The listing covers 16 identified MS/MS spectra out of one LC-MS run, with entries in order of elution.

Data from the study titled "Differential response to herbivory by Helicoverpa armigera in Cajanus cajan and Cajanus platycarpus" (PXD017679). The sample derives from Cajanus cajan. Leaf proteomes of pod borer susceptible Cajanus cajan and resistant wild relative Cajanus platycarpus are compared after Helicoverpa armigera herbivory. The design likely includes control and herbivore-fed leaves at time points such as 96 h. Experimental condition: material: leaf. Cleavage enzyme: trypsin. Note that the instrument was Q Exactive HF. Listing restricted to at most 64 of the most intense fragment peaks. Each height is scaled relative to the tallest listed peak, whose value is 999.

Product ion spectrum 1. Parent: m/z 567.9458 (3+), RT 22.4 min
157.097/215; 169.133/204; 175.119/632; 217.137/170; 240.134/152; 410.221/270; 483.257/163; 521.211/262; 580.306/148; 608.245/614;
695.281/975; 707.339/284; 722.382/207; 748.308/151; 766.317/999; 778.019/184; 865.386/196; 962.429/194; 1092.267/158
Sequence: EKPKDAAPVASSAC(cam)DR 90%
Error: +0.2 ppm | Matched intensity: 80% | Bond coverage: 7 of 15 | Species: Cajanus cajan | Order not shown by the fragments: E1-A7, A13-D15
Peaks accounted for: 766.317 [y7] | 695.281 [y6] | 175.119 [y1] | 608.245 [y5] | 410.221 [b8-H2O++] | 521.211 [y4] | 722.382 [b7-H2O] | 865.386 [y8] | 962.429 [y9] | 483.257 [int PKDAA] | 240.134 [b2-H2O] | 748.308 [y7-H2O] | 580.306 [b5-H2O]

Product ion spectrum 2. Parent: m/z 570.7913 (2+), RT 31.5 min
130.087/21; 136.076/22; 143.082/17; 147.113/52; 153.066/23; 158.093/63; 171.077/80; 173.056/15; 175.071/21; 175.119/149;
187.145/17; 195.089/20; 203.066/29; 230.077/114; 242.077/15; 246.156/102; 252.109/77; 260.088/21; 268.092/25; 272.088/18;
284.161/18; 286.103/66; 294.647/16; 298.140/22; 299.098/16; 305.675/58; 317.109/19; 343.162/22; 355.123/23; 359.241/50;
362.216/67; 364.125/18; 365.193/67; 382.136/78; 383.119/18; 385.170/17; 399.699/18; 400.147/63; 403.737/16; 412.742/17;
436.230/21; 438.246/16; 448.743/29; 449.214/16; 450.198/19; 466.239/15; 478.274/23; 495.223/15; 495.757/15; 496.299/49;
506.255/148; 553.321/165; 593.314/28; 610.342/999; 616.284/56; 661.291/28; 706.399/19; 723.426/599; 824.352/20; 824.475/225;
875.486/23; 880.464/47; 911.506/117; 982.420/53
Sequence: GGDSTLGGHLAR 99%
Error: -0.3 ppm | Matched intensity: 74% | Bond coverage: 9 of 11 | Species: Cajanus cajan | Order not shown by the fragments: G1-D3
Peaks accounted for: 610.342 [y6] | 723.426 [y7] | 824.475 [y8] | 553.321 [y5] | 175.119 [y1] | 911.506 [y9] | 230.077 [b3] | 246.156 [y2] | 252.109 [int GGH] | 362.216 [y7++] | 365.193 [int LGGH] | 400.147 [b5-H2O] | 158.093 [y1-NH3] | 305.675 [y6++] | 359.241 [y3] | 496.299 [y4] | 203.066 [int DS] | 593.314 [y6-NH3] | 260.088 [int GDS] | 175.071 [int DS-CO] | 195.089 [int GH] | 706.399 [y7-NH3] | 317.109 [b4] | 412.742 [y8++] | 299.098 [b4-H2O] | 403.737 [y8-H2O++] | 173.056 [int GD] | 242.077 [int GDS-H2O]

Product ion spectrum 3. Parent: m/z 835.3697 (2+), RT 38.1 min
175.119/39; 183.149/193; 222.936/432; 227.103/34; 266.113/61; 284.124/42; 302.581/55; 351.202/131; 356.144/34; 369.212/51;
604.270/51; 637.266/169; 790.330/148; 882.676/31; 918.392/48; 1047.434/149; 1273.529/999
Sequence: EGPIPEEQGEGGEGER 90%
Error: +1.3 ppm | Matched intensity: 67% | Bond coverage: 7 of 15 | Species: Cajanus cajan | Order not shown by the fragments: E1-P3, P5-E6, G9-E10, G11-E15
Peaks accounted for: 1273.529 [y12] | 637.266 [y12++] | 1047.434 [y10] | 790.330 [y8] | 266.113 [b3-H2O] | 604.270 [y6] | 918.392 [y9] | 284.124 [b3] | 175.119 [y1] | 227.103 [int PE] | 356.144 [int PEE]

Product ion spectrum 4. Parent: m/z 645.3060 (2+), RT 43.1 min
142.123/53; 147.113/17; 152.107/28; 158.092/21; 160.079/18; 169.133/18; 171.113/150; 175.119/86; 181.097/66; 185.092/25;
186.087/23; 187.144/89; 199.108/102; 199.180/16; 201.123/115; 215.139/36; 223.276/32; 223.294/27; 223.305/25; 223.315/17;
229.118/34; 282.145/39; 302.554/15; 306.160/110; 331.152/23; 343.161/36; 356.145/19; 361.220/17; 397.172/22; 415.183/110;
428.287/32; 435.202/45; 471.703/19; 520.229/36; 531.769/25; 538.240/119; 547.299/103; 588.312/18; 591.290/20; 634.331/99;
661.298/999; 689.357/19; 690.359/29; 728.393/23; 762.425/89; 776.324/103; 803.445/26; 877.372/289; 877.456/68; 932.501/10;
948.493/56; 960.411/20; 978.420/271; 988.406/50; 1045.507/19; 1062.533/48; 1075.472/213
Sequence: LTPTTDPEEMR 99%
Error: +0.4 ppm | Matched intensity: 68% | Bond coverage: 8 of 10 | Species: Cajanus cajan | Order not shown by the fragments: L1-T2, P7-E8
Peaks accounted for: 661.298 [y5] | 877.372 [y7] | 978.420 [y8] | 1075.472 [y9] | 171.113 [int TP-CO] | 538.240 [y9++] | 415.183 [int PTTD] | 306.160 [y2] | 776.324 [y6] | 199.108 [int TP] | 187.144 [a2] | 175.119 [y1] | 181.097 [int TP-H2O] | 435.202 [y3] | 215.139 [b2] | 331.152 [y5++] | 158.092 [y1-NH3] | 960.411 [y8-H2O] | 356.145 [int PEE]

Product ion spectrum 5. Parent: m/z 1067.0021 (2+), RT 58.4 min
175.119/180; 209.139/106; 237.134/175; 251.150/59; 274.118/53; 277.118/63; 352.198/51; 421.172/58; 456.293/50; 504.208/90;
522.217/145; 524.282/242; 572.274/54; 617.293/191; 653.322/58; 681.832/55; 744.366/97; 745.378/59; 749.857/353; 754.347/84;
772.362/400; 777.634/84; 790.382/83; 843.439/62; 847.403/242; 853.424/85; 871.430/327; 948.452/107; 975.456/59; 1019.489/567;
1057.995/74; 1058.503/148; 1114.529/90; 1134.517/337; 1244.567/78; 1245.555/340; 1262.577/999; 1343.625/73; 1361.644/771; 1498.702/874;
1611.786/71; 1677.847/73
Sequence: GSFETIHVQDATGHEFTTR 99%
Error: -1.2 ppm | Matched intensity: 94% | Bond coverage: 13 of 18 | Species: Cajanus cajan | Order not shown by the fragments: G1-E4, F16-T18
Peaks accounted for: 1262.577 [y11] | 1498.702 [y13] | 1361.644 [y12] | 1019.489 [y9] | 772.362 [b7] | 749.857 [y13++] | 1245.555 [y11-NH3] | 1134.517 [y10] | 871.430 [b8] | 524.282 [y4] | 847.403 [y7] | 617.293 [b6-H2O] | 175.119 [y1] | 237.134 [int HV] | 1058.503 [precursor-H2O++ M+1] | 522.217 [b5] | 948.452 [y8] | 209.139 [int HV-CO] | 744.366 [a7] | 504.208 [b5-H2O] | 853.424 [b8-H2O] | 754.347 [b7-H2O] | 790.382 [y6] | 1244.567 [y11-H2O] | 1057.995 [precursor-H2O++] | 1343.625 [b13] | 1611.786 [y14] | 277.118 [int FE] | 843.439 [a8] | 251.150 [int IH] | 421.172 [b4] | 653.322 [y5] | 274.118 [b3-H2O] | 352.198 [int TIH]

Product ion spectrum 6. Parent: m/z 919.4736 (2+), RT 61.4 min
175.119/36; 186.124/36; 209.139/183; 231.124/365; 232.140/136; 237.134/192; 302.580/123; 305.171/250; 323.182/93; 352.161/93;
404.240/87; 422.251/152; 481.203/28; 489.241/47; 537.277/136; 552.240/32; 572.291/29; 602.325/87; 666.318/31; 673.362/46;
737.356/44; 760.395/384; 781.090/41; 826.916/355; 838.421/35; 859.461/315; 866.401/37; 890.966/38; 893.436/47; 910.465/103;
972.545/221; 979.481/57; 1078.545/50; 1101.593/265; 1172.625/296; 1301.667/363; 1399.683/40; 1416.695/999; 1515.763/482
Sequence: GKHVDEAELVSALQEGR 99%
Error: -0.2 ppm | Matched intensity: 89% | Bond coverage: 15 of 16 | Species: Cajanus cajan | Order not shown by the fragments: Q14-E15
Peaks accounted for: 1416.695 [y13] | 1515.763 [y14] | 760.395 [y7] | 1301.667 [y12] | 826.916 [y15++] | 859.461 [y8] | 1172.625 [y11] | 1101.593 [y10] | 305.171 [b3-H2O] | 972.545 [y9] | 237.134 [int HV] | 209.139 [int HV-CO] | 422.251 [b4] | 537.277 [b5] | 232.140 [y2] | 910.465 [precursor-H2O++] | 352.161 [int HVD] | 323.182 [b3] | 602.325 [y5] | 404.240 [b4-H2O] | 979.481 [b9] | 1078.545 [b10] | 489.241 [y4] | 673.362 [y6] | 737.356 [b7] | 890.966 [y16++] | 866.401 [b8] | 186.124 [b2] | 175.119 [y1] | 666.318 [b6] | 481.203 [int HVDE]

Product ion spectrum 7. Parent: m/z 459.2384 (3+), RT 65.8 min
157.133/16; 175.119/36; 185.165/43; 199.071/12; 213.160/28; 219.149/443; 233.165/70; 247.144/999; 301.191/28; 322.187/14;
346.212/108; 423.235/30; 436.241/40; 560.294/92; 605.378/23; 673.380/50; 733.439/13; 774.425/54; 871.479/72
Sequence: FLEDPTLHTFR 99%
Error: +0.1 ppm | Matched intensity: 21% | Bond coverage: 7 of 10 | Species: Cajanus cajan | Order not shown by the fragments: F1-D4
Peaks accounted for: 560.294 [y4] | 871.479 [y7] | 233.165 [a2] | 774.425 [y6] | 673.380 [y5] | 436.241 [y7++] | 175.119 [y1] | 423.235 [y3] | 322.187 [y2]

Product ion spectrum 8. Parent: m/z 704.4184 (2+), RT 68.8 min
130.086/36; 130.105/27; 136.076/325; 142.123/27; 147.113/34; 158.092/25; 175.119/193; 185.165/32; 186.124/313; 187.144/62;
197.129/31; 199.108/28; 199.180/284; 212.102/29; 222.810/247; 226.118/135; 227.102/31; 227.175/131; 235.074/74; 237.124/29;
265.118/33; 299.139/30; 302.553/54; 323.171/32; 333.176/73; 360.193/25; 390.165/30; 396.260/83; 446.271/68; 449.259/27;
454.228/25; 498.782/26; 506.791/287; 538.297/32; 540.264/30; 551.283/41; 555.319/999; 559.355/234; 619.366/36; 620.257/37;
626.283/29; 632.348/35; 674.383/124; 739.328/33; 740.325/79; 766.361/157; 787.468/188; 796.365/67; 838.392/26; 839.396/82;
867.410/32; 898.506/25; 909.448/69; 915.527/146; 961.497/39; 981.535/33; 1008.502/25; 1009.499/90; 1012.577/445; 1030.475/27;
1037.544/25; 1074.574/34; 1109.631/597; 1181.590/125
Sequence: IGKPPQIDISALR 99%
Error: -1.6 ppm | Matched intensity: 59% | Bond coverage: 9 of 12 | Species: Cajanus cajan | Order not shown by the fragments: I1-G2, S10-L12
Peaks accounted for: 555.319 [y10++] | 1109.631 [y10] | 1012.577 [y9] | 186.124 [int GK] | 506.791 [y9++] | 559.355 [y5] | 175.119 [y1] | 787.468 [y7] | 915.527 [y8] | 226.118 [int PQ] | 674.383 [y6] | 396.260 [b4] | 446.271 [y4] | 551.283 [int PPQID] | 619.366 [y11++] | 323.171 [int PPQ] | 449.259 [y8-H2O++] | 898.506 [y8-NH3] | 158.092 [y1-NH3] | 454.228 [int PQID]
Likely interfering peptide: LLATGLVNYEGEK (2+), giving 147.113 [y1] | 227.175 [b2] | 333.176 [y3] | 739.328 [y6] | 838.392 [y7] | 1008.502 [y9]

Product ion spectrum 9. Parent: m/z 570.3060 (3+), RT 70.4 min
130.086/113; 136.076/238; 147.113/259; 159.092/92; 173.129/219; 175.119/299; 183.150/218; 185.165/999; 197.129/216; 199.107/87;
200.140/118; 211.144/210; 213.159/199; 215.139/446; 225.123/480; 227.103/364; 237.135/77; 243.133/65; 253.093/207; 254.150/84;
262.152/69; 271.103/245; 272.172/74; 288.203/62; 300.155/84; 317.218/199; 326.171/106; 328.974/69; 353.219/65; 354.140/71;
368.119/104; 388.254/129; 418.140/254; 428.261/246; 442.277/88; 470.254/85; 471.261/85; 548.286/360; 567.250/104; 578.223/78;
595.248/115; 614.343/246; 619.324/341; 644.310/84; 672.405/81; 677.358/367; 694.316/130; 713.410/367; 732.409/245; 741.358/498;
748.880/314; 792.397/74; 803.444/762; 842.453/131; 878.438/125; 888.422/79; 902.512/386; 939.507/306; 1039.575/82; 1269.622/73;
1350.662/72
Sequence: IVNLDDHVALAC(cam)AGLK 99%
Error: -0.9 ppm | Matched intensity: 37% | Bond coverage: 11 of 15 | Species: Cajanus cajan | Order not shown by the fragments: I1-V2, N3-L4, G14-L15
Peaks accounted for: 185.165 [a2] | 803.444 [y8] | 902.512 [y9] | 548.286 [y5] | 619.324 [y6] | 748.880 [y14++] | 147.113 [y1] | 732.409 [y7] | 213.159 [b2] | 317.218 [y3] | 388.254 [y4] | 130.086 [y1-NH3] | 368.119 [int DDH] | 1039.575 [y10] | 1269.622 [y12]

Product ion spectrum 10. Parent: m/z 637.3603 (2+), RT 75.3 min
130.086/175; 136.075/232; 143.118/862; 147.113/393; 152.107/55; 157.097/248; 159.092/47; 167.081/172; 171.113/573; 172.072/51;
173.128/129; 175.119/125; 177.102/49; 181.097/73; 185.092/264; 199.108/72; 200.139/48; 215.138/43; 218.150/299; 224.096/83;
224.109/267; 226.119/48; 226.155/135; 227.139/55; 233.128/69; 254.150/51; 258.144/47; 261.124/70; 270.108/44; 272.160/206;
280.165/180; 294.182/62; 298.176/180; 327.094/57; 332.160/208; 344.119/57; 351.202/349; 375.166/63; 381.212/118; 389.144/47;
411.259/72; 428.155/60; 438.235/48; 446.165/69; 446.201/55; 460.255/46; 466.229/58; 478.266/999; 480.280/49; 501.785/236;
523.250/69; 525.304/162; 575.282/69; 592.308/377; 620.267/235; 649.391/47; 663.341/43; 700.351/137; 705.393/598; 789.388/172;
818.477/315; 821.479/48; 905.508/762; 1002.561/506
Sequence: GLTPSILNPYAK 99%
Error: -1.4 ppm | Matched intensity: 80% | Bond coverage: 10 of 11 | Species: Cajanus cajan | Order not shown by the fragments: G1-L2
Peaks accounted for: 478.266 [y4] | 143.118 [a2] | 905.508 [y8] | 705.393 [y6] | 171.113 [b2] | 1002.561 [y9] | 147.113 [y1] | 592.308 [y5] | 351.202 [b4-H2O] | 818.477 [y7] | 218.150 [y2] | 185.092 [int PS] | 157.097 [int PS-CO] | 501.785 [y9++] | 136.075 [imm. Y] | 332.160 [int PYA] | 272.160 [b3] | 298.176 [int PSI] | 280.165 [int PSI-H2O] | 130.086 [y1-NH3] | 167.081 [int PS-H2O] | 525.304 [int PSILN] | 381.212 [y3] | 181.097 [int TP-H2O] | 411.259 [int PSIL] | 199.108 [int TP] | 261.124 [int PY] | 575.282 [y5-NH3] | 233.128 [int PY-CO] | 375.166 [int NPY] | 446.201 [int NPYA] | 254.150 [b3-H2O] | 200.139 [y2-H2O] | 438.235 [b5-H2O] | 460.255 [y4-H2O] | 215.138 [int LT]

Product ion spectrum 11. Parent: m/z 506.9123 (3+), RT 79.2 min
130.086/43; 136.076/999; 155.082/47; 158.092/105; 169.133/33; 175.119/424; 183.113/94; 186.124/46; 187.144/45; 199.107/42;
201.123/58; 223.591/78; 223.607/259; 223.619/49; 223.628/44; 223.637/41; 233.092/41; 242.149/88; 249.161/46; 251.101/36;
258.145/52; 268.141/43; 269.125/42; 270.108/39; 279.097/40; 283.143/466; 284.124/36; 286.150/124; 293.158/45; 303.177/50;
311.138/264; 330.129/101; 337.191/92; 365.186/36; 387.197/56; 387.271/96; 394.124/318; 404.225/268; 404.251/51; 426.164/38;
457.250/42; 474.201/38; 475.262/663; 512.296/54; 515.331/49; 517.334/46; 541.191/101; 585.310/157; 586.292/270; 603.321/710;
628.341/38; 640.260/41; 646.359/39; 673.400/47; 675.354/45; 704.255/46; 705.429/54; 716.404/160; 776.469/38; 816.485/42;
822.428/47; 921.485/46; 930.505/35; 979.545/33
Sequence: YFYDDVLQATQR 99%
Error: +0.0 ppm | Matched intensity: 73% | Bond coverage: 10 of 11 | Species: Cajanus cajan | Order not shown by the fragments: Y1-F2
Peaks accounted for: 136.076 [imm. Y] | 603.321 [y5] | 475.262 [y4] | 283.143 [a2] | 175.119 [y1] | 394.124 [int YDD] | 586.292 [y5-NH3] | 404.225 [y3] | 311.138 [b2] | 716.404 [y6] | 585.310 [y5-H2O] | 286.150 [y2-NH3] | 158.092 [y1-NH3] | 541.191 [int FYDD] | 330.129 [int DDV] | 242.149 [int LQ] | 387.197 [y3-NH3] | 303.177 [y2] | 704.255 [b5] | 293.158 [y5-H2O++] | 457.250 [y4-H2O] | 279.097 [int YD] | 474.201 [b3] | 426.164 [int FYD] | 251.101 [int YD-CO] | 930.505 [y8]

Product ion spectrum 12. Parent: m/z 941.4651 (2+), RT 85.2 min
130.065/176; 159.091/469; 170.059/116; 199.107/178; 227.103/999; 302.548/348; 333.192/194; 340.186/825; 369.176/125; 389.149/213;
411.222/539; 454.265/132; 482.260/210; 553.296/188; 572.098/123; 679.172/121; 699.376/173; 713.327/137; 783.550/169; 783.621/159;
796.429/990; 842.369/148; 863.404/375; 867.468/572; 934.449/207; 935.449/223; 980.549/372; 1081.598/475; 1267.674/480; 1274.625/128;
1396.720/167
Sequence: NGQWEWTLAPGVSPSPR 90%
Error: -0.7 ppm | Matched intensity: 41% | Bond coverage: 7 of 16 | Species: Cajanus cajan | Order not shown by the fragments: N1-W4, G11-R17
Peaks accounted for: 796.429 [y8] | 867.468 [y9] | 1267.674 [y12] | 1081.598 [y11] | 159.091 [imm. W] | 980.549 [y10] | 482.260 [y10-NH3++] | 699.376 [y7] | 1396.720 [y13] | 369.176 [int SPSP]

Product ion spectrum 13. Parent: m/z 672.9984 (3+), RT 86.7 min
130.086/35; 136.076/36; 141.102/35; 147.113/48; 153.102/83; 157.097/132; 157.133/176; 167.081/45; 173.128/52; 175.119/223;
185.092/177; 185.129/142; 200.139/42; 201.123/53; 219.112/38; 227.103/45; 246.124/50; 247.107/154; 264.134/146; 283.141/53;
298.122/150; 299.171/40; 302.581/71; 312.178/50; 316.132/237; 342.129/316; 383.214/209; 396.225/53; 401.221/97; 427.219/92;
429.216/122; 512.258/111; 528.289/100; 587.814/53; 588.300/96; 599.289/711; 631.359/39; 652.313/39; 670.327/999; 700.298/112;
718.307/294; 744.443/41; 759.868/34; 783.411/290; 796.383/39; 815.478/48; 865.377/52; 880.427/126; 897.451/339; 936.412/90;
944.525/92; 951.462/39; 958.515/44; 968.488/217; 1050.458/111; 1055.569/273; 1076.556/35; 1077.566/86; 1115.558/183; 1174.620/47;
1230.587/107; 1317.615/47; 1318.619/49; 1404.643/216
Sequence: IAPSMLSSDFANLASEAHR 99%
Error: -0.1 ppm | Matched intensity: 64% | Bond coverage: 14 of 18 | Order not shown by the fragments: I1-A2, P3-L6
Peaks accounted for: 670.327 [y6] | 599.289 [y5] | 897.451 [y8] | 783.411 [y7] | 316.132 [int PSM] | 175.119 [y1] | 968.488 [y9] | 1404.643 [y13] | 383.214 [y3] | 1115.558 [y10] | 185.092 [int PS] | 157.133 [a2] | 298.122 [int PSM-H2O] | 185.129 [b2] | 157.097 [int PS-CO] | 880.427 [y8-NH3] | 429.216 [int PSML] | 512.258 [y4] | 1230.587 [y11] | 201.123 [int LS] | 173.128 [int LS-CO] | 312.178 [y2] | 1318.619 [y12 M+1] | 1317.615 [y12] | 167.081 [int PS-H2O] | 299.171 [int ANL] | 951.462 [y9-NH3] | 652.313 [y6-H2O] | 219.112 [int FA]

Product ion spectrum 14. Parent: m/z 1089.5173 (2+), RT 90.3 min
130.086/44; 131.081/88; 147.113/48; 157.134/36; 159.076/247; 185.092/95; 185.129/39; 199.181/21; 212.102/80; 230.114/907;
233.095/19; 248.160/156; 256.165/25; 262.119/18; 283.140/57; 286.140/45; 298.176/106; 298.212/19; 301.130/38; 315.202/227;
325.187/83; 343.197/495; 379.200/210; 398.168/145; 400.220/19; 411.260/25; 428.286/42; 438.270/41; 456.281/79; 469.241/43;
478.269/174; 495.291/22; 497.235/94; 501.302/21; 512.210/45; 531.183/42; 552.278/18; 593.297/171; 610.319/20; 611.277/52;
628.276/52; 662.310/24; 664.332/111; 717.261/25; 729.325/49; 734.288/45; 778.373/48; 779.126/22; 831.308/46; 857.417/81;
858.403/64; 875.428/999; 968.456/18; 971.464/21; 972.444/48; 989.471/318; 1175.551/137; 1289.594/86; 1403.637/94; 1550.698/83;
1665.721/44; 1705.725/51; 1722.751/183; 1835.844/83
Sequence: SAALIGDFNNWNPNADVMTK 99%
Error: -0.5 ppm | Matched intensity: 90% | Bond coverage: 18 of 19 | Species: Cajanus cajan | Order not shown by the fragments: S1-A2
Peaks accounted for: 875.428 [y8] | 230.114 [b3] | 343.197 [b4] | 989.471 [y9] | 159.076 [b2] | 315.202 [a4] | 379.200 [y3] | 1722.751 [y15] | 478.269 [y4] | 593.297 [y5] | 248.160 [y2] | 398.168 [int PNAD] | 1175.551 [y10] | 664.332 [y6] | 497.235 [int PNADV] | 1403.637 [y12] | 131.081 [a2] | 1289.594 [y11] | 325.187 [b4-H2O] | 1550.698 [y13] | 1835.844 [y16] | 857.417 [y8-H2O] | 212.102 [b3-H2O] | 456.281 [b5] | 858.403 [y8-NH3] | 283.140 [int PNA] | 628.276 [int PNADVM] | 1705.725 [y15-NH3] | 147.113 [y1] | 972.444 [y9-NH3] | 778.373 [y7] | 286.140 [int IGD] | 1665.721 [y14] | 130.086 [y1-NH3] | 428.286 [a5] | 438.270 [b5-H2O] | 185.129 [int AL] | 301.130 [int NW] | 157.134 [int AL-CO] | 256.165 [int AAL] | 495.291 [b6-H2O] | 971.464 [y9-H2O] | 610.319 [b7-H2O] | 233.095 [int MT] | 298.212 [int ALI] | 262.119 [int FN]

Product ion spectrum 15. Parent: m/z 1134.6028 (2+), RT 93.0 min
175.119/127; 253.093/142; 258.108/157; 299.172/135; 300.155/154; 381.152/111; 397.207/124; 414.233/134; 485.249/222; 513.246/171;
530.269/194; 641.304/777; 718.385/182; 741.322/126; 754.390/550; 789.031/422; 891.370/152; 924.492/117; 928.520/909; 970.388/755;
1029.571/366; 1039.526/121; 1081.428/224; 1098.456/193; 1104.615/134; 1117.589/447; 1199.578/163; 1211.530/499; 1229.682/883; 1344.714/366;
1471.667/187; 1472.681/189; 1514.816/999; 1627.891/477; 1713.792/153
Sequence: LFDHQLGLDSLTPITSIQNR 90%
Error: +0.0 ppm | Matched intensity: 60% | Bond coverage: 9 of 19 | Species: Cajanus cajan | Order not shown by the fragments: L1-H4, G7-L8, S10-L11, P13-I14, T15-N19
Peaks accounted for: 1514.816 [y14] | 928.520 [y8] | 1229.682 [y11] | 641.304 [b5] | 754.390 [b6] | 1627.891 [y15] | 1344.714 [y12] | 1029.571 [y9] | 485.249 [a4] | 718.385 [y6] | 513.246 [b4] | 253.093 [int DH] | 299.172 [int QLG] | 175.119 [y1] | 1039.526 [b9] | 924.492 [b8] | 381.152 [int DHQ]

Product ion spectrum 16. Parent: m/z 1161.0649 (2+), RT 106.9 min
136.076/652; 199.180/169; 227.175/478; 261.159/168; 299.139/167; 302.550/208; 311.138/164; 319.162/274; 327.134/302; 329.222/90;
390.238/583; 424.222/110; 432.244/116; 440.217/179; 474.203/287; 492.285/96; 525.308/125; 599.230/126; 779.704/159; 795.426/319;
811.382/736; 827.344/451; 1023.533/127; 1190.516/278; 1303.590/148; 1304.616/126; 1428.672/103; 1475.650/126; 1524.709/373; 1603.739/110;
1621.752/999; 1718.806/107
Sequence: LLYYFPPSSDDLDSYIIGDK 90%
Error: +0.1 ppm | Matched intensity: 73% | Bond coverage: 8 of 19 | Species: Cajanus cajan | Order not shown by the fragments: Y4-F5, P7-D11, L12-D13, S14-I16, G18-K20
Peaks accounted for: 1621.752 [y15] | 811.382 [y15++] | 136.076 [imm. Y] | 390.238 [b3] | 227.175 [b2] | 1524.709 [y14] | 795.426 [y7] | 327.134 [int YY] | 474.203 [int YYF] | 319.162 [y3] | 440.217 [int LYY] | 199.180 [a2] | 299.139 [int YY-CO] | 311.138 [int YF] | 1023.533 [y9] | 599.230 [int PPSSDD] | 432.244 [y4] | 1603.739 [y15-H2O]